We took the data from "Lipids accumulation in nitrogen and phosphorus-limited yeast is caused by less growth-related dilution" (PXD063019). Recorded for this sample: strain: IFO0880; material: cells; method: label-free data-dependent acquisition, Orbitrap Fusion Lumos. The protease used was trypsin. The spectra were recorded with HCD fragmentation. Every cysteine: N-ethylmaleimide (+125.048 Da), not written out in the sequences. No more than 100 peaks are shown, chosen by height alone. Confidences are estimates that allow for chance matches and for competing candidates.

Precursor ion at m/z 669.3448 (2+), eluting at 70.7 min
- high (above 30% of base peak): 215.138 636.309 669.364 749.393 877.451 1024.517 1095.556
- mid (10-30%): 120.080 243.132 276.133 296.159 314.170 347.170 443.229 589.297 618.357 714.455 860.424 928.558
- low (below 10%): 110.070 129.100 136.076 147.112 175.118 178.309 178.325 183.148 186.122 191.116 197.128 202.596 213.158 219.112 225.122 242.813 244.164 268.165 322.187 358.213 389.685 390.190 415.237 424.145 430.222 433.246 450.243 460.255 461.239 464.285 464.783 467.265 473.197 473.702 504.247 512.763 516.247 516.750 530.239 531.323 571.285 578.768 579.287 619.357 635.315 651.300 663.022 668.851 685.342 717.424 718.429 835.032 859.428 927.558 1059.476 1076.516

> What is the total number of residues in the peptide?
Its length is 11 residues.

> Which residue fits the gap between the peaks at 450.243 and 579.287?
Gap of 129.044 observed, consistent with residue mass 129.043 for glutamate (E).

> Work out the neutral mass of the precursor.
Multiplying (m/z − 1.00728) by 2 gives a neutral mass of 1336.675 Da.

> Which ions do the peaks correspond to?
y1 +R = 175.118, y2 +F = 322.187, y3 +Q = 450.243, y4 +E = 579.287, y5 +G = 636.309, y6 +I = 749.393, y7 +Q = 877.451, y8 +F = 1024.517, y8++ = 512.763, y9 +A = 1095.556, b2 +EL = 243.132, b3 +A = 314.170, b4 +F = 461.239, b5 +Q = 589.297, y7-NH3 = 860.424, y7-H2O++ = 430.222, y8-NH3++ = 504.247, b2-H2O = 225.122, b3-H2O = 296.159, b4-H2O = 443.229, b5-H2O = 571.285, a2 = 215.138, a4 = 433.246, internal AF-CO = 191.116, internal AF = 219.112, internal FQ = 276.133, internal AFQ = 347.170, internal LAFQ = 460.255, Imm-F = 120.080

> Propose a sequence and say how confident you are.
ELAFQIGEQFR, 99%

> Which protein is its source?
BY PROTMAP: gi|342321531|gb|EGU13464.1| ATP-dependent RNA helicase DBP8 [Rhodotorula glutinis ATCC 204091] (FGENESH: predicted gene_8.305, A0A0K3CFT9, Rhodotorula toruloides), residues 125 to 135; the same sequence is also encoded elsewhere (other genes: 3).

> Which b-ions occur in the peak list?
b2, b3, b4 and b5.

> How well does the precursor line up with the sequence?
Theoretical m/z = 669.3461, thus error = -1.9 ppm.